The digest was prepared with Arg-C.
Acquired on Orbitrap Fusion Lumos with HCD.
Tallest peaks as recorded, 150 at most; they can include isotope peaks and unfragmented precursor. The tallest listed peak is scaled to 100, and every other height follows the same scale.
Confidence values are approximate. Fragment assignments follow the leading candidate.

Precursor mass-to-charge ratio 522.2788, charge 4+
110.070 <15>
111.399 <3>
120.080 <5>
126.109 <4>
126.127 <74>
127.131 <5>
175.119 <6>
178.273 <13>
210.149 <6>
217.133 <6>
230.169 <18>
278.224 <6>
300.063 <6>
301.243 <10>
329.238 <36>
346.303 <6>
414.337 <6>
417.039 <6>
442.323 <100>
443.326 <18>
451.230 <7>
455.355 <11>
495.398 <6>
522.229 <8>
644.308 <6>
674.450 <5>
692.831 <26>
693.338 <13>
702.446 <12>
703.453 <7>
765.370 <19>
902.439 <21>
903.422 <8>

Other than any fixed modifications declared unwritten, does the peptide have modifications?
Yes, this peptide has a TMT 6/10/11-plex tag on the N-terminus.

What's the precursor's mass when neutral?
Take the m/z, subtract 1.00728, multiply what remains by 4, and you get 2085.086 Da.

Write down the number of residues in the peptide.
Residue count: 14.

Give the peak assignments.
m/z 175.119: y1 +R
m/z 451.230: y3 +FE
m/z 765.370: y5 +WQ
m/z 644.308: y9(2+)
m/z 692.831: y10(2+) +P
m/z 329.238: b1 +(+229.16)-V
m/z 442.323: b2 +L
m/z 702.446: b4 +PY
m/z 301.243: a1
m/z 110.070: Imm-H
m/z 120.080: Imm-F
m/z 230.169: tag ion
m/z 126.127: tag reporter
m/z 127.131: tag reporter
m/z 443.326: b2+i
m/z 693.338: y10(2+)+i
m/z 703.453: b4+i

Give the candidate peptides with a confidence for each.
* (+229.16)-VLPYPFTHHWQFER 0.99

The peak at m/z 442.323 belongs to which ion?
The m/z 442.323 peak is b2, meaning the first 2 residues (VL), charge 1+.

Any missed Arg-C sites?
No missed cleavages.

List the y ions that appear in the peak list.
y1, y3, y5, y9 and y10.

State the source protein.
U3 small nucleolar RNA-associated protein 14 homolog A (UTP14A, Q9BVJ6, Homo sapiens), residues 684 to 697.